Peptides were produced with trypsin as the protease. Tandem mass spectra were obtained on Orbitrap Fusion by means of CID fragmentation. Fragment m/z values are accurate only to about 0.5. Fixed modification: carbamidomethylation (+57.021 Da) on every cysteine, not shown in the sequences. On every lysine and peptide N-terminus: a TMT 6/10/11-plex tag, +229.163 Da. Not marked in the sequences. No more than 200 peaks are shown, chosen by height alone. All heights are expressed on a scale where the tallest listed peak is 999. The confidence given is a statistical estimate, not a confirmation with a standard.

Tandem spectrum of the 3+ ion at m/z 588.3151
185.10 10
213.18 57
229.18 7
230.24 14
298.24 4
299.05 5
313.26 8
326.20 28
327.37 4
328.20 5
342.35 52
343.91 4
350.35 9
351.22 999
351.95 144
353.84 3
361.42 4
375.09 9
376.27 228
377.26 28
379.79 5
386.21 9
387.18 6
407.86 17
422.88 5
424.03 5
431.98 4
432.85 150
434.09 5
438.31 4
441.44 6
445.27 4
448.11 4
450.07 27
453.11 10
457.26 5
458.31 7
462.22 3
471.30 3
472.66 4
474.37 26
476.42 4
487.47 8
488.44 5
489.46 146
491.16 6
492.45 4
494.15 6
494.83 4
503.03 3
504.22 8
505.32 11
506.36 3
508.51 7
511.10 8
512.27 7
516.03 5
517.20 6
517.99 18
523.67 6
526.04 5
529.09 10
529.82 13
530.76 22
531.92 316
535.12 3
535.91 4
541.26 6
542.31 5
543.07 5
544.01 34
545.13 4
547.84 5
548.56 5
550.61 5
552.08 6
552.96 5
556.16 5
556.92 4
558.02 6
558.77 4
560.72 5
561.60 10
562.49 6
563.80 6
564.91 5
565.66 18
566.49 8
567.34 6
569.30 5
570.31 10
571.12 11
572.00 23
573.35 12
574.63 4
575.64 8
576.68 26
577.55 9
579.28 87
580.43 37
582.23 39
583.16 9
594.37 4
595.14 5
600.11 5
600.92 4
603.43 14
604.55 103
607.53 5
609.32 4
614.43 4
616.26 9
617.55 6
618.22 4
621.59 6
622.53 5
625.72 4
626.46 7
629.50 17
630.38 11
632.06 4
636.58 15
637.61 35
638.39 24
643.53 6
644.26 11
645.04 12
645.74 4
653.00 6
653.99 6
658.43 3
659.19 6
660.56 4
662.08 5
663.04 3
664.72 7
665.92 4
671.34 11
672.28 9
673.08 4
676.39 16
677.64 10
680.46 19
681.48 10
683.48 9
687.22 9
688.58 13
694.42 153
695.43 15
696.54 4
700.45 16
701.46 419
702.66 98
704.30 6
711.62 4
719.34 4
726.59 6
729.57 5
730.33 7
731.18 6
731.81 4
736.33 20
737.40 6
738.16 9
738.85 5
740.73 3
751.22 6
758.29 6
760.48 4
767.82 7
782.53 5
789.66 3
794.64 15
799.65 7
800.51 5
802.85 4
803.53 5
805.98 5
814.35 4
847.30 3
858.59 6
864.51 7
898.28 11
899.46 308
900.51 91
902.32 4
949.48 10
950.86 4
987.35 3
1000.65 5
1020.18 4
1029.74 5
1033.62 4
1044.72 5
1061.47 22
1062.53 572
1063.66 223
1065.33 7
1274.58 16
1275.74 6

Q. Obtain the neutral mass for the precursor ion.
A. Neutral mass: 1761.923 Da; formula: (m/z − 1.00728) × 3.

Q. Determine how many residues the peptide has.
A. The peptide is 10 residues long.

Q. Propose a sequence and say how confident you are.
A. IYDDYYPDLK (99%)

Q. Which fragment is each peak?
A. [(376.27, "y1"), (489.46, "y2"), (604.55, "y3"), (701.46, "y4"), (351.22, "y4++"), (432.85, "y5++"), (572.00, "y7++"), (899.46, "b5"), (1062.53, "b6"), (531.92, "b6++"), (694.42, "b9++"), (377.26, "y1 iso1"), (900.51, "b5 iso1"), (1063.66, "b6 iso1")]

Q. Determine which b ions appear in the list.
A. b5, b6 and b9.

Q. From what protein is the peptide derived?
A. Coxsackievirus and adenovirus receptor (CXADR, P78310), residues 79 to 88.

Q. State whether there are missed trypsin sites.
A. None.